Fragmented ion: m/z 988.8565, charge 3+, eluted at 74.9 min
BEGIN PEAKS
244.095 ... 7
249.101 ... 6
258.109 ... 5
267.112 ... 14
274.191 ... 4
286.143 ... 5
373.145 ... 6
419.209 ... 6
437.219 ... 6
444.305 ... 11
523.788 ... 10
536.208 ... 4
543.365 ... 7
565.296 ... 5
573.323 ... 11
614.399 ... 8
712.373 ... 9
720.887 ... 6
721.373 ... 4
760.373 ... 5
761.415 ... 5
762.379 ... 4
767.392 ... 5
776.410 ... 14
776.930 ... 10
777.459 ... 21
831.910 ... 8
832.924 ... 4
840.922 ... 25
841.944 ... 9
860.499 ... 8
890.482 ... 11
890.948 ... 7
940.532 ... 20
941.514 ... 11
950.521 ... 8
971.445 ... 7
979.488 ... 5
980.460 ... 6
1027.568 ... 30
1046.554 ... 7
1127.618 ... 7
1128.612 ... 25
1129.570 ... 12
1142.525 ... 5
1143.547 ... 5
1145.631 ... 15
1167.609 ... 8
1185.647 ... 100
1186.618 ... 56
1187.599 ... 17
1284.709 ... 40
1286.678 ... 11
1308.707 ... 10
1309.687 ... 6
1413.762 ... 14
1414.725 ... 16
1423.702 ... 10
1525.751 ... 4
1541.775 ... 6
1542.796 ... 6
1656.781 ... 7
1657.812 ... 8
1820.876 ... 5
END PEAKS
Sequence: EHGLKPVVGEVYDQEVGTSYYAVAVVR - 99%
Modified residues: none
Monoisotopic mass: 2963.5029 Da
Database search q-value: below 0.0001
Taxon: Homo sapiens
Observed mass: 2963.548 Da
Residues the ladder does not order: E1-H2, G3-L4, K5-V8, G9-E10, V23-V25, V26-R27
Peak labels: y11 (1185.647), y12 (1284.709), y9 (1027.568), y10 (1128.612), b15^2+ (840.922), y7 (777.459), y8 (940.532), b11 (1145.631), b14^2+ (776.410), y13 (1413.762), b2 (267.112), b11^2+ (573.323), b10^2+ (523.788), b13 (1423.702), b12 (1308.707), b13^2+ (712.373), y6 (614.399), y11-H2O (1167.609), b15-H2O^2+ (831.910), b8 (860.499), b11-H2O (1127.618), internal-DQ (244.095), b10 (1046.554), y5 (543.365), b2-H2O (249.101), b4 (437.219), b4-H2O (419.209), y14 (1541.775), b14-H2O^2+ (767.392), y21-NH3^2+ (1143.547), internal-VGE (286.143), internal-QE (258.109), y2 (274.191)

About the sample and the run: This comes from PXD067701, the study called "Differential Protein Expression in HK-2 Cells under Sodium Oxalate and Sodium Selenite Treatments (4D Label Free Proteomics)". Sample organism: Homo sapiens. The sample: strain: HK-2; material: cells. Proteins were proteolysed with trypsin. Which instrument and fragmentation? Q Exactive and HCD.